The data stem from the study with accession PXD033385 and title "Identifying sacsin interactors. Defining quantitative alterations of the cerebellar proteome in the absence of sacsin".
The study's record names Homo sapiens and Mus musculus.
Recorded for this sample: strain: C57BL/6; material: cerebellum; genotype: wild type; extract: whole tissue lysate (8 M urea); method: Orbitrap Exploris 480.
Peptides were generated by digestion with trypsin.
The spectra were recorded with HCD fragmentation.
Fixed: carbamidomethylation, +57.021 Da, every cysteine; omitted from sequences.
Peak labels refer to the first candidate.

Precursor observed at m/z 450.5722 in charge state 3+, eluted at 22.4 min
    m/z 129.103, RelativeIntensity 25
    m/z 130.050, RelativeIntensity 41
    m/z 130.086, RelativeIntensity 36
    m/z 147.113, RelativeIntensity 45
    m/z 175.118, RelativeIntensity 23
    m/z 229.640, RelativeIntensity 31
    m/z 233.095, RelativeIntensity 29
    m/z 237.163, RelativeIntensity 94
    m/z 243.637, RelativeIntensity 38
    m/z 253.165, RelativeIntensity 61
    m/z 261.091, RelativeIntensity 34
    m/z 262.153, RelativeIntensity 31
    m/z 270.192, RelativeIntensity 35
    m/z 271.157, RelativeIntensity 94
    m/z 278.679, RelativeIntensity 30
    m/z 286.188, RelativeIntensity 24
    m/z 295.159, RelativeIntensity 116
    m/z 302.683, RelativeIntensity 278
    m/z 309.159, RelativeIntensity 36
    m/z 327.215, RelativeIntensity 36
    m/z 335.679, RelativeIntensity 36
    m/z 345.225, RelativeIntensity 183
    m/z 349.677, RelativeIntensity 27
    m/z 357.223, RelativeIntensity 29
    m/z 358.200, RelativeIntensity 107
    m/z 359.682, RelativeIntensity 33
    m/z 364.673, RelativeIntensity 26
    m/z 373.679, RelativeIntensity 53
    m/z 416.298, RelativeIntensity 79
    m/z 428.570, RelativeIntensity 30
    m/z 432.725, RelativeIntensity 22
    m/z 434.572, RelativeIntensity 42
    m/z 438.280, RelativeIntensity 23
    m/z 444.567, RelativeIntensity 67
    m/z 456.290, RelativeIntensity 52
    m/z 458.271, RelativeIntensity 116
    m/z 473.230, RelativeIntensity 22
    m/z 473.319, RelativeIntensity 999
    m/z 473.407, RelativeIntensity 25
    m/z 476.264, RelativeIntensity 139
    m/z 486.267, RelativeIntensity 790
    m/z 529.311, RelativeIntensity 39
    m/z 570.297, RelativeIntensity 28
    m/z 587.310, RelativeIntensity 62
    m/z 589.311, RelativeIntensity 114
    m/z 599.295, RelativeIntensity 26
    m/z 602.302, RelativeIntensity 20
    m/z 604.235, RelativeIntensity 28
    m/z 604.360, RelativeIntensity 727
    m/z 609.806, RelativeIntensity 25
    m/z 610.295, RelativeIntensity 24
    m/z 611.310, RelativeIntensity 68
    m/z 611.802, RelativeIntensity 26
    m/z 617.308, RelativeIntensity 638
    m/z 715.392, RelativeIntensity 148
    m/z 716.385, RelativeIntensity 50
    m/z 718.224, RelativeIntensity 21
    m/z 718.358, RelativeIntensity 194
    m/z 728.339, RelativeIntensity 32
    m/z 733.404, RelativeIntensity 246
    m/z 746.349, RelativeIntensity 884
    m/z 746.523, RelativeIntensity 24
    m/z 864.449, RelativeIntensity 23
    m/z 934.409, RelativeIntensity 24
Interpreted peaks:
147.113 → y1 +K
416.298 → y3 +LR
473.319 → y4 +G
237.163 → y4²⁺
604.360 → y5 +M
302.683 → y5²⁺
733.404 → y6 +E
864.449 → y7 +M
432.725 → y7²⁺
270.192 → b2 +LR
357.223 → b3 +S
486.267 → b4 +E
243.637 → b4²⁺
617.308 → b5 +M
309.159 → b5²⁺
746.349 → b6 +E
373.679 → b6²⁺
934.409 → b8 +MG
602.302 → b10²⁺ +LR
129.103 → y1-H2O
130.086 → y1-NH3
286.188 → y2-NH3
456.290 → y4-NH3
715.392 → y6-H2O
358.200 → y6-H2O²⁺
609.806 → y10-H2O²⁺
610.295 → y10-NH3²⁺
253.165 → b2-NH3
599.295 → b5-H2O
728.339 → b6-H2O
364.673 → b6-H2O²⁺
458.271 → a4
589.311 → a5
718.358 → a6
444.567 → precursor-H2O³⁺
233.095 → int. EM-CO
261.091 → int. EM
327.215 → int. GLR
Proposed peptide: LRSEMEMGLRK [99%]
PTMs: none
Chemical formula: C55H100N18O17S2
Share of listed intensity explained: 83%
Bond coverage: 8 of 10
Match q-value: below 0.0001
Protein: Hexokinase-1 (Hk1, P17710)
Protein's organism: Mus musculus
Stretches of unproven order: L1-R2, L9-R10